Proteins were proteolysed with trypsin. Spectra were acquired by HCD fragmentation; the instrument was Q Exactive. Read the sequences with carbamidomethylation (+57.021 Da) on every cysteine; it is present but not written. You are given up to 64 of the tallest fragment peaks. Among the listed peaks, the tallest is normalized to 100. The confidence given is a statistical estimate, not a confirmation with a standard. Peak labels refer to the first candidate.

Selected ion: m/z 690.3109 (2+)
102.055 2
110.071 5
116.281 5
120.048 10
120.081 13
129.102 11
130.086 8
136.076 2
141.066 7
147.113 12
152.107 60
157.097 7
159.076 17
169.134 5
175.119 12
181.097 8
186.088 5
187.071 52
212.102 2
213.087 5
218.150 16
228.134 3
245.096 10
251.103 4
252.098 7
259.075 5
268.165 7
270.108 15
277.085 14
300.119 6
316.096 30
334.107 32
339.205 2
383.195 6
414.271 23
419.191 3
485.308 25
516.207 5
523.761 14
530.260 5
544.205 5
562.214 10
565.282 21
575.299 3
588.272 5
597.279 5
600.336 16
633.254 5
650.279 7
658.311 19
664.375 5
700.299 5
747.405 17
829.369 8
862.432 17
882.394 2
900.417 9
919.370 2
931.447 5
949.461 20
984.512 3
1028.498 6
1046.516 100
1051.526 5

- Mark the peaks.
  147.113 -> y1; 218.150 -> y2; 414.271 -> y3; 485.308 -> y4; 600.336 -> y5; 747.405 -> y6; 862.432 -> y7; 949.461 -> y8; 1046.516 -> y9; 523.761 -> y9²⁺; 597.279 -> y10²⁺; 187.071 -> b2; 334.107 -> b3; 129.102 -> y1-H2O; 130.086 -> y1-NH3; 931.447 -> y8-H2O; 1028.498 -> y9-H2O; 565.282 -> y10-CH4SO²⁺; 588.272 -> y10-H2O²⁺; 270.108 -> b3-CH4SO; 316.096 -> b3-H2O; 159.076 -> a2; 658.311 -> parent-CH4SO²⁺; 245.096 -> internal M[Oxidation]P; 259.075 -> internal EM[Oxidation]-H2O; 268.165 -> internal AK[Crotonyl]; 277.085 -> internal EM[Oxidation]; 300.119 -> internal PSD; 339.205 -> internal AK[Crotonyl]A; 383.195 -> internal DAK[Crotonyl]; 530.260 -> internal FDAK[Crotonyl]; 562.214 -> internal PSDFD; 633.254 -> internal PSDFDA; 102.055 -> immonium E; 120.081 -> immonium F

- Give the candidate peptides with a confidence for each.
  GEM[Oxidation]PSDFDAK[Crotonyl]AK
ID confidence: 99%

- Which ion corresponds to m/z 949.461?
  The signal at m/z 949.461 is annotated y8: the last 8 residues (SDFDAKAK), charge 1+.

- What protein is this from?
  Transketolase 1 (tktA, P27302), residues 331 to 342.

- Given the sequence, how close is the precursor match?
  Theoretical m/z 690.3110; mass error -0.2 ppm.

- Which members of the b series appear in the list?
  b2 and b3.